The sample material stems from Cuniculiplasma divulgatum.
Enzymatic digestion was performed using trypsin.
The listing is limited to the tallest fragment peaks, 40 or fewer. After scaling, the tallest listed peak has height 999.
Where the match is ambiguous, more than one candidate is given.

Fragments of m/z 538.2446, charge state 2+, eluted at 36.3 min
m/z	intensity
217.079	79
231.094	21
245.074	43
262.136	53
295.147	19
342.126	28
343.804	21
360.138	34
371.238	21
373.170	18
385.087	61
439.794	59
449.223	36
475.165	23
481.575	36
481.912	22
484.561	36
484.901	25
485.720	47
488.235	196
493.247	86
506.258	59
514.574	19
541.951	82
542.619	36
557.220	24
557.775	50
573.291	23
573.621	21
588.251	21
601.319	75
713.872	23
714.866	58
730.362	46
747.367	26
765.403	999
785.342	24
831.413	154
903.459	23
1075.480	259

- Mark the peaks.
  262.136: y2+; 488.235: y4+; 601.319: y5+; 730.362: y6+; 831.413: y7+; 245.074: b2+; 475.165: b4+; 588.251: b5+; 373.170: y3-H2O+; 217.079: a2+; 1075.480: precursor+; 360.138: int(ETE)

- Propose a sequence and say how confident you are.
  DETEIPEDK
Posterior probability: 99%

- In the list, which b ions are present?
  b2, b4 and b5.